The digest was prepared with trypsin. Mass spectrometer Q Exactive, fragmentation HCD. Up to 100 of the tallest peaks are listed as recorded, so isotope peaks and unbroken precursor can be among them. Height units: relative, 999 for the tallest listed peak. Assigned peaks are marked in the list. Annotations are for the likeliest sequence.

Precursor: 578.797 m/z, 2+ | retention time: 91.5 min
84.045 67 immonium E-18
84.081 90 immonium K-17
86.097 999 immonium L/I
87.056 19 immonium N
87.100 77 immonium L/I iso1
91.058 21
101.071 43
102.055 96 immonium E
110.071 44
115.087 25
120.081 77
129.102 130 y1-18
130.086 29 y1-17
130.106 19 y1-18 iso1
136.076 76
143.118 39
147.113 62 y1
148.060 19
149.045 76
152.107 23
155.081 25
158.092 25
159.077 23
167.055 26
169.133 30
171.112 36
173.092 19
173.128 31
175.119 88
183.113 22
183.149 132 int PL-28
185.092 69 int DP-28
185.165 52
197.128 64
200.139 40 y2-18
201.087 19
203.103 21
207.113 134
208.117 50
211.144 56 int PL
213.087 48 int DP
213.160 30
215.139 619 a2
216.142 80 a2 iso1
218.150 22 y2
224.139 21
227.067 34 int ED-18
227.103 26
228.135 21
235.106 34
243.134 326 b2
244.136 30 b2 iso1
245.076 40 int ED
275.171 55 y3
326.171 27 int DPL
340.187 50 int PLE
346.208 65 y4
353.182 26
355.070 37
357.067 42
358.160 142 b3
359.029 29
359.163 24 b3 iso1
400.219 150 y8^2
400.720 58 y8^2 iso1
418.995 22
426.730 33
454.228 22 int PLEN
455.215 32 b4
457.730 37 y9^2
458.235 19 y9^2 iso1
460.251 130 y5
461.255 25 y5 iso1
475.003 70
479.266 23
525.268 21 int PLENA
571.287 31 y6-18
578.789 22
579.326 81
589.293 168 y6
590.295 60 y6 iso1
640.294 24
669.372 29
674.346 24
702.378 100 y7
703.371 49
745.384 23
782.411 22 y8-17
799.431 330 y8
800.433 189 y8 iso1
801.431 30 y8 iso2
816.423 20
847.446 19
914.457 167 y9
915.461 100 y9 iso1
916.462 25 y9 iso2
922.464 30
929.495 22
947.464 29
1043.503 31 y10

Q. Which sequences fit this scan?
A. LEDPLENAGAK [0.99]

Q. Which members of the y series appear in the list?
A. y1, y2, y3, y4, y5, y6, y7, y8, y9 and y10.

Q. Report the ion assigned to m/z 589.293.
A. Peak at m/z 589.293, assigned y6: the last 6 residues (ENAGAK), charge 1+.